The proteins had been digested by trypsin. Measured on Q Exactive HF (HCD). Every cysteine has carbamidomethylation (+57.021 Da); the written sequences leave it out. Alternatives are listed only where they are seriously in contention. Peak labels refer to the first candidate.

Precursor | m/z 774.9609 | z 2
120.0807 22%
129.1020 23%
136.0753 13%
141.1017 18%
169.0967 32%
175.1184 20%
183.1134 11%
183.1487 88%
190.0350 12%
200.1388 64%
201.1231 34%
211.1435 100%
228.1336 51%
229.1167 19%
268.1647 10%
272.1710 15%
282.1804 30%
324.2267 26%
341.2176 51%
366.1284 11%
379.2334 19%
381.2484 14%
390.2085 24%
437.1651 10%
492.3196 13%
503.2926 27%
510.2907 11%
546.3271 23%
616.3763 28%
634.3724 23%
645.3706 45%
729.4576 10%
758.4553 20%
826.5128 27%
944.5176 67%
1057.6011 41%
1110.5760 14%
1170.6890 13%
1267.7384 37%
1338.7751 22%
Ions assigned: 175.1184 is y1, 272.1710 is y2, 645.3706 is y5, 758.4553 is y6, 944.5176 is y8, 1057.6011 is y9, 1170.6890 is y10, 1267.7384 is y11, 634.3724 is y11++, 1338.7751 is y12, 211.1435 is b2, 282.1804 is b3, 379.2334 is b4, 492.3196 is b5, 183.1487 is a2, 141.1017 is int(PA-CO), 169.0967 is int(PA), 324.2267 is int(PLL), 381.2484 is int(PLLG), 510.2907 is int(PLLGE), 136.0753 is imm Y
Best match: IPAPLLGEIPYLPR
Reliability: 0.99
Formula: C75H121N17O18